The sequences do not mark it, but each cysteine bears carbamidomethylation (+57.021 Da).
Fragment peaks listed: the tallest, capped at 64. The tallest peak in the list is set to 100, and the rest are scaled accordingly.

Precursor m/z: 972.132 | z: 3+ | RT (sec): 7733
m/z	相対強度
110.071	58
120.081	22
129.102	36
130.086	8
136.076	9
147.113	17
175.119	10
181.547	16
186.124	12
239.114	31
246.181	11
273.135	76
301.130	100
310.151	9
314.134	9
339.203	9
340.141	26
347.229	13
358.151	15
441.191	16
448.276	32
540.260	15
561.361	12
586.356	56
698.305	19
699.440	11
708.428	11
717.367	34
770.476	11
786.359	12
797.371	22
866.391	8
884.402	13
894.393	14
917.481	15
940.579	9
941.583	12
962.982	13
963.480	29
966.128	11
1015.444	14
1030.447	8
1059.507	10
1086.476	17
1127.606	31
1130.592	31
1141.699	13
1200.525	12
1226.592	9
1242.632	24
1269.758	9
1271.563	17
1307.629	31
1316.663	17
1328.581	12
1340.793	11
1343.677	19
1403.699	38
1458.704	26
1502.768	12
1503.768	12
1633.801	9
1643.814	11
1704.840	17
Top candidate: HYGPGWVSMANAGKDTN[Deamidated]GSQFFITTVK
Certainty: almost certain
Mods: deamidation on N17
Calculated mass: 2913.3756 Da
Source protein: Peptidyl-prolyl cis-trans isomerase B (PPIB, P23284)
Location: 132-158
Protein's organism: Homo sapiens
Matched peaks: 147.113 -> y1, 246.181 -> y2, 347.229 -> y3, 448.276 -> y4, 561.361 -> y5, 708.428 -> y6, 1127.606 -> y10, 1242.632 -> y11, 1343.677 -> y12, 1458.704 -> y13, 1643.814 -> y15, 1059.507 -> y20(2+), 1307.629 -> y25(2+), 301.130 -> b2, 358.151 -> b3, 698.305 -> b6, 797.371 -> b7, 884.402 -> b8, 1015.444 -> b9, 1086.476 -> b10, 1200.525 -> b11, 1271.563 -> b12, 1328.581 -> b13, 786.359 -> b15(2+), 894.393 -> b17(2+), 1030.447 -> b20(2+), 129.102 -> y1-H2O, 130.086 -> y1-NH3, 340.141 -> b3-H2O, 866.391 -> b8-H2O, 273.135 -> a2, 966.128 -> precursor-H2O(3+), 186.124 -> int GK, 110.071 -> immonium H, 120.081 -> immonium F, 136.076 -> immonium Y

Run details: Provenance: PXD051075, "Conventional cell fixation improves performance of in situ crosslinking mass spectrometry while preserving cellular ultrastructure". Species listed for the study: Escherichia coli and Homo sapiens. Conditions of this sample: strain: A549; material: cells; treatment: no fixation; dose: 1 mM labeling reagent; time: 30 min labeling; medium: Ham's F-12K with 10% FBS. Peptides were generated by digestion with trypsin. Peptides were fragmented with HCD and the spectra were recorded on Orbitrap Eclipse.